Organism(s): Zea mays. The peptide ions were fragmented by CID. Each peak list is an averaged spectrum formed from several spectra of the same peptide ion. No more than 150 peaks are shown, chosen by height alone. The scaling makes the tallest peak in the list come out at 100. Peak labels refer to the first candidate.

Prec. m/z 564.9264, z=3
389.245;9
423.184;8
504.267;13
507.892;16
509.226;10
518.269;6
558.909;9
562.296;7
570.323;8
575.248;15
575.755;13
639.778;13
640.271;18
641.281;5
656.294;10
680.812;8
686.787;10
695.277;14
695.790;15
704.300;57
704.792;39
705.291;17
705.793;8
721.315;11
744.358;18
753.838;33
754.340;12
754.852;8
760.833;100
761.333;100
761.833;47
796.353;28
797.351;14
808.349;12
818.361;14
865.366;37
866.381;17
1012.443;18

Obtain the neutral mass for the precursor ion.
The calculation (m/z − 1.00728) × 3 returns 1691.757 Da.

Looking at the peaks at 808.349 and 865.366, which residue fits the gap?
Observed difference: 57.017. Matching residue: glycine (G). Residue mass: 57.021.

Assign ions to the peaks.
389.245	y3
504.267	y4
721.315	y6
808.349	y7
865.366	y8
1012.443	y9
575.248	y10^2
639.778	y11^2
704.300	y12^2
760.833	y13^2
796.353	y14^2
695.277	y12-H2O^2
695.790	y12-NH3^2
558.909	precursor-H2O^3
509.226	internal LEEH
575.755	y10^2+i
640.271	y11^2+i
704.792	y12^2+i
705.291	y12^2+2i
705.793	y12^2+3i
761.333	y13^2+i
761.833	y13^2+2i
866.381	y8+i

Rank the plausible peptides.
TALEEHFGSC(cam)GDITR (0.99)

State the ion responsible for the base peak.
The peak at m/z 760.833 is the ion y13^2, which here means the last 13 residues (LEEHFGSCGDITR), charge 2+.

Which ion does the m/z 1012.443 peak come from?
The peak at m/z 1012.443 comes from y9, that is, the last 9 residues (FGSCGDITR), charge 1+.

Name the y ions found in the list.
y3, y4, y6, y7, y8, y9, y10, y11, y12, y13 and y14.